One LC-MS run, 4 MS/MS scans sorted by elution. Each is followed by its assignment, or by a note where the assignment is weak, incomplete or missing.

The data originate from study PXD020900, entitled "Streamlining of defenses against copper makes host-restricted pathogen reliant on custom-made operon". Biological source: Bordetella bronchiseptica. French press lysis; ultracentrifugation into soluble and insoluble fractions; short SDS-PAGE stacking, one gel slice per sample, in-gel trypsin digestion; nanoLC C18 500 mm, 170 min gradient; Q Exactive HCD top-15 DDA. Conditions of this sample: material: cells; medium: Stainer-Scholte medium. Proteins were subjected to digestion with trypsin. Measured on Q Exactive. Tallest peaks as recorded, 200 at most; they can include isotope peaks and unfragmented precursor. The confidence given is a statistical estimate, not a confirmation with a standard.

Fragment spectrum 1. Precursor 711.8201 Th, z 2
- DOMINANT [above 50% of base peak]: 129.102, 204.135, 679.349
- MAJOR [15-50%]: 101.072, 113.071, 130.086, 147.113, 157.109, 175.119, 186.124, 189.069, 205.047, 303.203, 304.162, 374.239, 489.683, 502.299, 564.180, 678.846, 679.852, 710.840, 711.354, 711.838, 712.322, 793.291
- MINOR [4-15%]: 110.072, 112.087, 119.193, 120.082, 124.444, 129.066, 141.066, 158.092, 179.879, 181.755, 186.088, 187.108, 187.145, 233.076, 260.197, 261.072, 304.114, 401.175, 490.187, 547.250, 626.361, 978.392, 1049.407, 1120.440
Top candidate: M(ox)MTSD(-h2o)TQQGAAVGK (0.70); M(ox)MTSDT(-h2o)QQGAAVGK (0.05); M(ox)MT(-h2o)SDTQQGAAVGK (0.05)
These differ only in where the modification sits.
What each peak is, assuming the first: imm Q 101.072 | y1-H2O 129.102 | y1-NH3 130.086 | y1 147.113 | y2-H2O 186.124 | y2-NH3 187.108 | y2 204.135 | b2-H2O 261.072 | y3 303.203 | y4 374.239 | y6 502.299 | b5 564.180 | b7 793.291 | b10 1049.407 | b11 1120.440

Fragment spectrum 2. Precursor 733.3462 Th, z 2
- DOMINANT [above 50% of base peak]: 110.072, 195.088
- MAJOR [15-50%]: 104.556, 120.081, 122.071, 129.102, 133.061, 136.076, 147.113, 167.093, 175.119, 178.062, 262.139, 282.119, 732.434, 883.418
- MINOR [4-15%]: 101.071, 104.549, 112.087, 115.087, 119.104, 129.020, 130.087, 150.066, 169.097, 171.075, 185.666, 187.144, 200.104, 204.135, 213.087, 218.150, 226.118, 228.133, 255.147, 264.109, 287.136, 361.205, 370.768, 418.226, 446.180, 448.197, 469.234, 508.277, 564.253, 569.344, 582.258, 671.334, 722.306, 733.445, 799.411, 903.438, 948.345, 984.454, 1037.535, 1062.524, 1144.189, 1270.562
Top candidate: GHSQATPDYFVDK via the M+1 peak (0.99)
What each peak is: imm Q 101.071 | imm H 110.072 | imm F 120.081 | y1-H2O 129.102 | y1-NH3 130.087 | imm Y 136.076 | y1 147.113 | a2 167.093 | b2 195.088 | internal-QA 200.104 | internal-PD 213.087 | y2 262.139 | b3-H2O 264.109 | b3 282.119 | internal-SQA 287.136 | y3 361.205 | y4 508.277 | b6-H2O 564.253 | b6 582.258 | y5 671.334 | y7 883.418 | y8 984.454

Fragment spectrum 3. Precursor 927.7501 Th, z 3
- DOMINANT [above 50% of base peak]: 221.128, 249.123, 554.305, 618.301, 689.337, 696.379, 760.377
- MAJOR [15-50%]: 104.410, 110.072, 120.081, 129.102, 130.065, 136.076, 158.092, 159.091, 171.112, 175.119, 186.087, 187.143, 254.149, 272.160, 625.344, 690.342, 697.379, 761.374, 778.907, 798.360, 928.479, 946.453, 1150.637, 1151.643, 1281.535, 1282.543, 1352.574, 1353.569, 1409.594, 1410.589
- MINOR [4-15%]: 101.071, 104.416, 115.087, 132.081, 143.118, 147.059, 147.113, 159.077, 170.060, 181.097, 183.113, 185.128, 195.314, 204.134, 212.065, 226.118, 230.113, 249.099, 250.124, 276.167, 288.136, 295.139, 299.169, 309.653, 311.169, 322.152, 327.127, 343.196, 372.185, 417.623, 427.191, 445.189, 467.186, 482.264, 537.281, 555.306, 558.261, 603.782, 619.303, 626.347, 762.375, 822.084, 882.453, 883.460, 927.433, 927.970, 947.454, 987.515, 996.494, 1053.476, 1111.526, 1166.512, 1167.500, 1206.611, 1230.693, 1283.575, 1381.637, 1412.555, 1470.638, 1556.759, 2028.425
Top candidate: TFIC(cam)SE(me)REEDAGPTNNWAAPQAM(ox)R (0.10); TFIC(cam)SERE(me)EDAGPTNNWAAPQAM(ox)R (0.10); TFIC(cam)SEREE(me)DAGPTNNWAAPQAM(ox)R (0.10)
These differ only in where the modification sits.
What each peak is, assuming the first: imm Q 101.071 | imm F 120.081 | y1-NH3 158.092 | imm W 159.091 | y1 175.119 | a2 221.128 | internal-PQ 226.118 | b2 249.123 | b2+i 250.124 | y5^2 309.653 | y2 322.152 | internal-PTNN 427.191 | y5-CH4SO 554.305 | y5-CH4SO+i 555.306 | y5 618.301 | y5+i 619.303 | y6-CH4SO 625.344 | y6-CH4SO+i 626.347 | y6 689.337 | y6+i 690.342 | y7-CH4SO 696.379 | y7-CH4SO+i 697.379 | y7 760.377 | y7+i 761.374 | y7+2i 762.375 | y8-CH4SO 882.453 | y8-CH4SO+i 883.460 | y8 946.453 | y8+i 947.454 | y9-CH4SO 996.494 | b9 1166.512 | b10 1281.535 | b10+i 1282.543 | b11 1352.574 | b11+i 1353.569 | b12 1409.594 | b12+i 1410.589

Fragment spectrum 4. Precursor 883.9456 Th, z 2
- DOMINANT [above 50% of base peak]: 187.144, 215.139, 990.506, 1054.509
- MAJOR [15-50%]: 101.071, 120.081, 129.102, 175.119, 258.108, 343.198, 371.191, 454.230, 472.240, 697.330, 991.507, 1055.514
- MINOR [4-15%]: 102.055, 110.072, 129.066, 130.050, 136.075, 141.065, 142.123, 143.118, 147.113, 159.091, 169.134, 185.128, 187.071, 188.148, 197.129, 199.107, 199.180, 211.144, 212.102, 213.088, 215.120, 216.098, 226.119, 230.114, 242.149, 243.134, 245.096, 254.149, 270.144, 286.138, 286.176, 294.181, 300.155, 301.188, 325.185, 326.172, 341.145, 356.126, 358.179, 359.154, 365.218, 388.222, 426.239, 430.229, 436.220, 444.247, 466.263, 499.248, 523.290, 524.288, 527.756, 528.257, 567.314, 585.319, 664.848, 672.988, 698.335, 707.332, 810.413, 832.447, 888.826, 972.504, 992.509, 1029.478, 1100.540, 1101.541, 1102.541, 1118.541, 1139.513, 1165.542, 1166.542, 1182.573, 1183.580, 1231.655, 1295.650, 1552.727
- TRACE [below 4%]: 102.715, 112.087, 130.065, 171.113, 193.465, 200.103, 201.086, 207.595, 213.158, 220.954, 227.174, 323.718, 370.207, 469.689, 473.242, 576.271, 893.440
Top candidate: TIAGEIQPM(ox)LC(pam)GTAFK (0.90)
What each peak is: imm Q 101.071 | imm E 102.055 | imm F 120.081 | internal-AG 129.066 | y1-H2O 129.102 | y1 147.113 | internal-IA 185.128 | internal-GE 187.071 | a2 187.144 | a2+i 188.148 | b2-H2O 197.129 | internal-GTA-H2O 212.102 | b2 215.139 | internal-QP 226.119 | internal-GTA 230.114 | internal-IQ 242.149 | internal-EI 243.134 | internal-PM(ox) 245.096 | internal-AGE 258.108 | b3 286.176 | y2 294.181 | internal-GEI 300.155 | b4-H2O 325.185 | b4 343.198 | internal-PM(ox)L 358.179 | y3 365.218 | internal-EIQ 371.191 | a5 444.247 | b5-H2O 454.230 | y4 466.263 | b5 472.240 | b5+i 473.242 | y5 523.290 | y9^2 527.756 | y9^2+i 528.257 | b6-H2O 567.314 | b6 585.319 | y6 697.330 | y6+i 698.335 | y7 810.413 | y9-CH4SO 990.506 | y9-CH4SO+i 991.507 | y9-CH4SO+2i 992.509 | y9 1054.509 | y9+i 1055.514 | y10-NH3 1165.542 | y10-NH3+i 1166.542 | y10 1182.573 | y10+i 1183.580 | y11-CH4SO 1231.655 | y11 1295.650